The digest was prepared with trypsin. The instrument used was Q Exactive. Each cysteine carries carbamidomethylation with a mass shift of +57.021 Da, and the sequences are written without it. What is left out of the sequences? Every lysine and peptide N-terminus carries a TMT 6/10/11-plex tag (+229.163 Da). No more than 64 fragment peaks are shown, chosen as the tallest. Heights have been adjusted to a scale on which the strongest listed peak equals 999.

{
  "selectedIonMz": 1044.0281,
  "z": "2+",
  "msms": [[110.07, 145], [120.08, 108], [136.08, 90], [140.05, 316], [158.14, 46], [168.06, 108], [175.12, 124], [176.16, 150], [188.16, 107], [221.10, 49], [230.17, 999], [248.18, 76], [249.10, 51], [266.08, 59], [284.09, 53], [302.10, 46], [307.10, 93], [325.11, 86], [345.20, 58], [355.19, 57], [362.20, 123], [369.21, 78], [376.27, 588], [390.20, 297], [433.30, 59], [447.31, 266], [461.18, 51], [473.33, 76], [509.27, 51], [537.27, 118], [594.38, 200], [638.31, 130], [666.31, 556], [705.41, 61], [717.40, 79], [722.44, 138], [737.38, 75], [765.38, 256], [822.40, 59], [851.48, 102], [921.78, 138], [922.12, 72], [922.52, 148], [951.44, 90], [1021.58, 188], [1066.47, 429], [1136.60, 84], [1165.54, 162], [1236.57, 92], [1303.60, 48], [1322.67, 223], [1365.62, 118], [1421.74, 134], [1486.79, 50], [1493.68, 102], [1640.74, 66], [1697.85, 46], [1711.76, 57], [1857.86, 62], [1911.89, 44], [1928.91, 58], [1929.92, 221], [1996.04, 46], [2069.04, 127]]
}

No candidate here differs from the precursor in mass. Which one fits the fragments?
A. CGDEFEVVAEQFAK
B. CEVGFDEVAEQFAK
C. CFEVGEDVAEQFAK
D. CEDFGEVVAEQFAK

(C)
Matching b and y ions: 16 for A, 17 for B, 24 for C and 16 for D.

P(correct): 99%
Labelled peaks: {"immonium F": 120.08, "cleaved tag": 230.17, "int. GED-H2O": 284.09, "int. GED": 302.10, "a1": 362.20, "y1": 376.27, "b1": 390.20, "y2": 447.31, "a2": 509.27, "b2": 537.27, "y3": 594.38, "a3": 638.31, "b3": 666.31, "y4-NH3": 705.41, "y4": 722.44, "a4": 737.38, "b4": 765.38, "b5": 822.40, "y5": 851.48, "y6": 922.52, "b6": 951.44, "y7": 1021.58, "b7": 1066.47, "y8": 1136.60, "b8": 1165.54, "b9": 1236.57, "y10": 1322.67, "b10": 1365.62, "y11": 1421.74, "b11": 1493.68, "b12": 1640.74, "y13": 1697.85, "b13": 1711.76}